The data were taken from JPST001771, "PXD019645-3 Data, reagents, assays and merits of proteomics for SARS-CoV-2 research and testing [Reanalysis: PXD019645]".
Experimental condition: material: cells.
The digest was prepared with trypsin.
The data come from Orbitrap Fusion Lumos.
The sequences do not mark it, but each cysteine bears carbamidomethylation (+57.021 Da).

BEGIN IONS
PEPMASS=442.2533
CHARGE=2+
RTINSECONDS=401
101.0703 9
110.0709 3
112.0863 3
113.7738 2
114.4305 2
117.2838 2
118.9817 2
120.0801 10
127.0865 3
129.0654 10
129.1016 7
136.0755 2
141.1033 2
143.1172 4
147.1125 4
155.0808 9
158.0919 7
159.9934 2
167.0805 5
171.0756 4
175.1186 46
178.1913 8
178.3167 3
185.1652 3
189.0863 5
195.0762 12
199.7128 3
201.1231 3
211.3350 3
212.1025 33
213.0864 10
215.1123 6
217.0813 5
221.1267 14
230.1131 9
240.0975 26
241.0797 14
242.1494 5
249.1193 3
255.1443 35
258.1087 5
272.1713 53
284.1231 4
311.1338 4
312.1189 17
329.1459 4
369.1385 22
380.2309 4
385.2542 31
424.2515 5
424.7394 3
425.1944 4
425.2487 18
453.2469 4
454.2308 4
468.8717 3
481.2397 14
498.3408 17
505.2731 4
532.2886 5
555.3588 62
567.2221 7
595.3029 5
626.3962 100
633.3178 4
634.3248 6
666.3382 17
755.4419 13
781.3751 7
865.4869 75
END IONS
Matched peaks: y1 +R 175.1186 | y2 +P 272.1713 | y3 +L 385.2542 | y4 +L 498.3408 | y5 +G 555.3588 | y6 +A 626.3962 | y7 +E 755.4419 | b2 +QE 258.1087 | b3 +A 329.1459 | y1-NH3 158.0919 | y2-NH3 255.1443 | b2-H2O 240.0975 | b2-NH3 241.0797 | b3-H2O 311.1338 | b3-NH3 312.1189 | b4-NH3 369.1385 | b5-H2O 481.2397 | b6-NH3 595.3029 | a1 101.0703 | a2 230.1131 | int. AG 129.0654 | int. AGL 242.1494 | R-NH3 immonium 112.0863
ID: QEAGLLPR
Estimated probability: 0.80
Could also be: QEAGLIPR, probability 0.20